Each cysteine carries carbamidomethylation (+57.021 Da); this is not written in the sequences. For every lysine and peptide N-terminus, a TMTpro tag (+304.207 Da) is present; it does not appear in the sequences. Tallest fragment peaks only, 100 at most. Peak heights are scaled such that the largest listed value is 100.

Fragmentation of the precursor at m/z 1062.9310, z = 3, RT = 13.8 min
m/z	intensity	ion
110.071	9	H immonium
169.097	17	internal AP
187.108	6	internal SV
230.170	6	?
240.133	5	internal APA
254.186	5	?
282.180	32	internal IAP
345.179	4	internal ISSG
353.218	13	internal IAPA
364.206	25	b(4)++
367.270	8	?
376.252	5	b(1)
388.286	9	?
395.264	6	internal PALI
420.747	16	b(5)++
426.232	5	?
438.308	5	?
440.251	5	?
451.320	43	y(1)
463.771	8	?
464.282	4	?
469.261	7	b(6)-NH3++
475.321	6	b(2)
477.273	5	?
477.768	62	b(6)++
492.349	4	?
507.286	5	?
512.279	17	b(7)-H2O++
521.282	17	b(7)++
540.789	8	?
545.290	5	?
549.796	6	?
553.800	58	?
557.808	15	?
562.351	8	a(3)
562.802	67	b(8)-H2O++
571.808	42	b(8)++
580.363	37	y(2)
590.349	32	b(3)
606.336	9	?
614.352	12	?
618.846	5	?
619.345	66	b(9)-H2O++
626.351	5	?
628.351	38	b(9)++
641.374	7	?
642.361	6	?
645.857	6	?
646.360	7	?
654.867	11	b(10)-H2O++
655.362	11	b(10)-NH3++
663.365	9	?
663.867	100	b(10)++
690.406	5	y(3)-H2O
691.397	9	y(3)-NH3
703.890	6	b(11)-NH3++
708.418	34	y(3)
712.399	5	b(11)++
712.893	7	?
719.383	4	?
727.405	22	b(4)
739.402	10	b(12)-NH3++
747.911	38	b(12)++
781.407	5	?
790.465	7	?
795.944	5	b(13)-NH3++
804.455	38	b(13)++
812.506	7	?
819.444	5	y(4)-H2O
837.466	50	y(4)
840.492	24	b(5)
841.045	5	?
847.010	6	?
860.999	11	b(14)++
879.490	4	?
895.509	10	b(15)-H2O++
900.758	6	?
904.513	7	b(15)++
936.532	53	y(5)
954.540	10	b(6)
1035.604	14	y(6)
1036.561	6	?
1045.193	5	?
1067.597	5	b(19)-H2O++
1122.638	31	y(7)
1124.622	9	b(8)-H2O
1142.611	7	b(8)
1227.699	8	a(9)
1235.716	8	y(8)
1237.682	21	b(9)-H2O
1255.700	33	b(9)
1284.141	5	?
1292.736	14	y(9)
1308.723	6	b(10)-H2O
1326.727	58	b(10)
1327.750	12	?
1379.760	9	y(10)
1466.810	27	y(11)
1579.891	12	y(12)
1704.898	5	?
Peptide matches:
#1 AVDHINSTIAPALISSGLSVVEQEK [0.99]
PTMs: only the fixed ones
Formula: C128[13C]14H238N32[15N]4O45
Precursor mass error: -2.5 ppm
Matched intensity: 81%
Bond coverage: 24 of 24
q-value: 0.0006
Protein's organism: Homo sapiens
Precursor neutral mass: 3185.771 Da
Order not fixed by the main ion series: none

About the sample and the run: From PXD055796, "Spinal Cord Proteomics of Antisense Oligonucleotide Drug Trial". The sample under study is from Homo sapiens. Experimental condition: run type: fraction series; material: spinal cord tissue; extract: high-pH reversed-phase peptide fraction; fraction: 06. Digestion was done with trypsin. Instrument: Orbitrap Astral; fragmentation: HCD.